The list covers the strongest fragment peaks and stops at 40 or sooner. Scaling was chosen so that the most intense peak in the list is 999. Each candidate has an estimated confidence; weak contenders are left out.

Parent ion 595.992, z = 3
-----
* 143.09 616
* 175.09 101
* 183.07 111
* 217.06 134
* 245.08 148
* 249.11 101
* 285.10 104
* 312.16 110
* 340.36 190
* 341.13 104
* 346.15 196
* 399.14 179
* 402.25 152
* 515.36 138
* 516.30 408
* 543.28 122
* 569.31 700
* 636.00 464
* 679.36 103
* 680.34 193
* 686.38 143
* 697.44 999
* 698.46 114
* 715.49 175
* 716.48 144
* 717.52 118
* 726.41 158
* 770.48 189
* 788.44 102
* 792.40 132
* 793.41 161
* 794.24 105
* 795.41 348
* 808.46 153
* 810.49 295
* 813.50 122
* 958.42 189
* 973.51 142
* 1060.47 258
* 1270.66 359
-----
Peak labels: 175.09: y_1, 312.16: y_2, 399.14: y_3, 569.31: y_5, 285.10: y_5++, 697.44: y_6, 810.49: y_7, 973.51: y_8, 1060.47: y_9, 1270.66: y_11, 636.00: y_11++, 686.38: y_12++, 808.46: y_14++, 516.30: b_4, 726.41: b_6, 813.50: b_7, 679.36: y_6-H2O, 680.34: y_6-NH3, 792.40: y_7-H2O, 793.41: y_7-NH3, 795.41: b_7-H2O, 143.09: a_1, 794.24: y_7-NH3 iso1
Candidate: [+57.0215]-LPFTPLSYIQGLSHR, 75%
Measured neutral mass: 1784.954 Da

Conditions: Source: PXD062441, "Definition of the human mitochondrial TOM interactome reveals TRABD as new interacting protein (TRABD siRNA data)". The specimen is from Homo sapiens. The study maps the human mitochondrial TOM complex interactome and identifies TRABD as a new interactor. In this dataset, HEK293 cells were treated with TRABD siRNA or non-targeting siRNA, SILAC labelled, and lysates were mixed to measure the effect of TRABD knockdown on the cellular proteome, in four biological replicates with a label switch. Sample conditions: strain: HEK293 Flp-In T-REx; material: whole cell lysate; medium: SILAC DMEM high glucose with 10% dialyzed FBS; time: 72 h after siRNA transfection; silac mix: TRABD siRNA versus non-targeting siRNA. Protein digestion was performed with trypsin. Instrument: Orbitrap Ascend, HCD. MS2 resolution: low (0.5 m/z tolerance).